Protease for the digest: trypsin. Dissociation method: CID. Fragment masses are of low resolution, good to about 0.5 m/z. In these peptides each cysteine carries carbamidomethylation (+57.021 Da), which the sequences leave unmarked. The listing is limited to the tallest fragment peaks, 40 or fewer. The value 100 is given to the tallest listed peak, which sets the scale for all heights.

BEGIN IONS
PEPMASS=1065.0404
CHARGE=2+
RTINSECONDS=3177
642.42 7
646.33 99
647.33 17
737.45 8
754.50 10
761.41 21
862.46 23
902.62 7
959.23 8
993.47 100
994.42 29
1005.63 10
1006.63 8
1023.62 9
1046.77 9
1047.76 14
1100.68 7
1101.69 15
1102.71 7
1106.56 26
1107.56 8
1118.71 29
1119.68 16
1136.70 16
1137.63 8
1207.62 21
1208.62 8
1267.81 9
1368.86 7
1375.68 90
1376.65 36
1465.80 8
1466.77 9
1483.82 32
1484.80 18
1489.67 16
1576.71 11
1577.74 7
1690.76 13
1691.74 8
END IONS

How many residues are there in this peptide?
Number of residues: 20.

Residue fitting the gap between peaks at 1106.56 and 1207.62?
The step is 101.06; threonine (T) has residue mass 101.05 and matches it.

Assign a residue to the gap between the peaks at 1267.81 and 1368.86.
The gap equals 101.05 and corresponds to threonine (T), which has a residue mass of 101.05.

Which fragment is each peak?
y_6+ (646.33), y_6+ isotope (647.33), b_7-NH3+ (737.45), b_7+ (754.50), y_7+ (761.41), y_8+ (862.46), y_17++ (902.62), y_18++ (959.23), y_9+ (993.47), y_9+ isotope (994.42), b_10-H2O+ (1005.63), b_10+ (1023.62), y_10+ (1106.56), y_10+ isotope (1107.56), b_11-H2O+ (1118.71), b_11+ (1136.70), b_11+ isotope (1137.63), y_11+ (1207.62), y_11+ isotope (1208.62), b_12+ (1267.81), b_13+ (1368.86), y_13+ (1375.68), y_13+ isotope (1376.65), b_14-H2O+ (1465.80), b_14-NH3+ (1466.77), b_14+ (1483.82), b_14+ isotope (1484.80), y_14+ (1489.67), y_15+ (1576.71), y_15+ isotope (1577.74), y_16+ (1690.76), y_16+ isotope (1691.74)

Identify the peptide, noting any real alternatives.
- VILLNSNPATIMTDPGMADR, 99%

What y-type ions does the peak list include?
y6, y7, y8, y9, y10, y11, y13, y14, y15, y16, y17 and y18.

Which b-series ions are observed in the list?
b7, b10, b11, b12, b13 and b14.

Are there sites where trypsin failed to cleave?
None present.